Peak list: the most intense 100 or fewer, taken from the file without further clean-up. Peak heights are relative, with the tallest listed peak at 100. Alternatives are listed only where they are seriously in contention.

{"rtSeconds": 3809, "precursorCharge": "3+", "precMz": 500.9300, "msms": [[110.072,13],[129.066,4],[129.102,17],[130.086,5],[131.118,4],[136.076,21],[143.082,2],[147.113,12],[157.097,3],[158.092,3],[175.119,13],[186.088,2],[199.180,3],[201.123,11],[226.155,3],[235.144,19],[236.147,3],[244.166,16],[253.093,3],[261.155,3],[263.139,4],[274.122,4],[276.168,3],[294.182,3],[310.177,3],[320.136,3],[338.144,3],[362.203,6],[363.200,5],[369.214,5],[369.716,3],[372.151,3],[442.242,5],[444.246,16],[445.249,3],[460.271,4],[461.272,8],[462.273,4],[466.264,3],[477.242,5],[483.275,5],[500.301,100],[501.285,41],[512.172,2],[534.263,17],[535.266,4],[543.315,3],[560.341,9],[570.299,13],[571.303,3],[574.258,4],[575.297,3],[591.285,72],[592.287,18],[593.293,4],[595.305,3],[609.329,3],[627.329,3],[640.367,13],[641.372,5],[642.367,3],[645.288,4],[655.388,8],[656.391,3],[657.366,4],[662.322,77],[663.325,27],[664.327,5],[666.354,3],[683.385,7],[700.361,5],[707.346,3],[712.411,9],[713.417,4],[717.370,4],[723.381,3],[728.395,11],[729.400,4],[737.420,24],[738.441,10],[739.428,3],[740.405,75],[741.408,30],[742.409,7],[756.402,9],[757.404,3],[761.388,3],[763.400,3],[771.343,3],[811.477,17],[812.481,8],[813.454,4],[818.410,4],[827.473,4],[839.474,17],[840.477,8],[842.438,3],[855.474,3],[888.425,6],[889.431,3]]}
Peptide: ERLGGGLGVAGGNSTR [90%]
Mods: none
Formula: C60H105N23O22
Error: -8.2 ppm
Share of listed intensity explained: 50%
Bond coverage: 10 of 15
Source protein: Mediator of RNA polymerase II transcription subunit 4 (MED4, Q9NPJ6)
Species: Homo sapiens
Order taken from the database: E1-G6
Peaks accounted for: 129.066 = int(AG); 129.102 = int(GV-CO); 157.097 = int(GV); 158.092 = y1-NH3; 175.119 = y1; 186.088 = int(AGG); 276.168 = y2; 363.200 = y3; 477.242 = y4; 534.263 = y5; 535.266 = y5 13C; 570.299 = b6; 571.303 = b6 13C; 574.258 = y6-NH3; 591.285 = y6; 592.287 = y6 13C; 593.293 = y6 13C2; 655.388 = a7; 656.391 = a7 13C; 662.322 = y7; 663.325 = y7 13C; 664.327 = y7 13C2; 666.354 = b7-NH3; 683.385 = b7; 712.411 = a8; 713.417 = a8 13C; 723.381 = b8-NH3; 740.405 = b8; 741.408 = b8 13C; 742.409 = b8 13C2; 761.388 = y8; 811.477 = a9; 812.481 = a9 13C; 818.410 = y9; 839.474 = b9; 840.477 = b9 13C

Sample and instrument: The sample was prepared from Homo sapiens. Sample details: strain: HEK293T; material: cells; method: Q Exactive, data-dependent MS/MS. The peptides result from digestion with trypsin. Acquired with HCD fragmentation.